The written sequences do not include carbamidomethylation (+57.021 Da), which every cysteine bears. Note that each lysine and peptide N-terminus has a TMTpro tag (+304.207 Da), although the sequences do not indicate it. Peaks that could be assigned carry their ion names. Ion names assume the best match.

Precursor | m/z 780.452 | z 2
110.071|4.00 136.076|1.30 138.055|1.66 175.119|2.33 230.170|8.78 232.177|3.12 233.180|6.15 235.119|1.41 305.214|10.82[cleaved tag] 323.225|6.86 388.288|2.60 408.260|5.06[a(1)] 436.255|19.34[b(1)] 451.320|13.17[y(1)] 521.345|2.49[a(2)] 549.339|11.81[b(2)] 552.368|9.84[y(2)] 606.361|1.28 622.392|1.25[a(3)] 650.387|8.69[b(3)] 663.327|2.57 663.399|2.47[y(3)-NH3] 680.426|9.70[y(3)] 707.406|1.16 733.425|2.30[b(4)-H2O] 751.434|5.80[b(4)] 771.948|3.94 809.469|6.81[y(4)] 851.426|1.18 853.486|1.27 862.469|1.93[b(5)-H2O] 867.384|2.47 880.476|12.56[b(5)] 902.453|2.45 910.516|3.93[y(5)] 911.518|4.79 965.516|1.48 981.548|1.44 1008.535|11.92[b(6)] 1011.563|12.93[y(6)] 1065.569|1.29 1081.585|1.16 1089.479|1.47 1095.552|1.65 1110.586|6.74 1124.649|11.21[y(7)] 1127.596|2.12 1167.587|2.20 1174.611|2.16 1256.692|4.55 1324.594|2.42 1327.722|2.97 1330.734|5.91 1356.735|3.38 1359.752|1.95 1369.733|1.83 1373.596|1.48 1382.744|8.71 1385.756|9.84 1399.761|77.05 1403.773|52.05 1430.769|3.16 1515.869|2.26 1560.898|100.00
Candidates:
* MLTTEQTK: 99%
Matched intensity: 31% | Protein: Dystonin (Dst, A0A8I5ZQD4) | Protein positions: 667-674 | Organism: Rattus norvegicus | Neutral mass: 1558.889 Da | Order not fixed by the main ion series: none

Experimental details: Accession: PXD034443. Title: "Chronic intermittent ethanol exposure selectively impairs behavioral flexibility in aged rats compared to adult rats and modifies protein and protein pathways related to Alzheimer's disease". Organism(s): Rattus norvegicus. Sample details: material: hippocampus; time: aged (70 weeks old at start); tmt mix: ethanol gavage and water gavage rats; fraction: 8. Cleaved with trypsin. Instrument | Q Exactive HF.